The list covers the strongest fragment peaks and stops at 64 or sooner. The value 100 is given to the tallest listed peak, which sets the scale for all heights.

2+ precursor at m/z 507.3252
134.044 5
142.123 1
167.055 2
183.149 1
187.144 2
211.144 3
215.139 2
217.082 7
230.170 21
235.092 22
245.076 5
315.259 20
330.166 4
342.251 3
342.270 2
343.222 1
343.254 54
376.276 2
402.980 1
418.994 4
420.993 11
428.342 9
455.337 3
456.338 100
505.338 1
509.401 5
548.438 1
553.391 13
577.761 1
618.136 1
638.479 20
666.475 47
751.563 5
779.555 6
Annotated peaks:
ion	m/z
y1	134.044
y2	235.092
b1	343.254
b2	456.338
b3	553.391
b4	666.475
b5	779.555
y2-H2O	217.082
y3-H2O	330.166
a1	315.259
a2	428.342
a4	638.479
a5	751.563
int. IP-CO	183.149
int. LT-CO	187.144
int. IP	211.144
int. LT	215.139
intact tag	230.170
Assignment: [+229.1629]-IIPLLTD
P(correct): 0.50
Alternative assignments: [+229.1629]-LLPLLTD [0.50]

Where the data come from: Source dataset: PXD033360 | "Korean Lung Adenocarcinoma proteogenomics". Source species: Homo sapiens. Sample conditions: material: lung tissue; clinical group: never-smoker lung adenocarcinoma without EGFR or ALK alteration; extract: tryptic peptides, high-pH reversed-phase fraction, global proteome; fraction: 3. Digest: trypsin. Fragmentation was carried out by HCD, with Q Exactive as the instrument.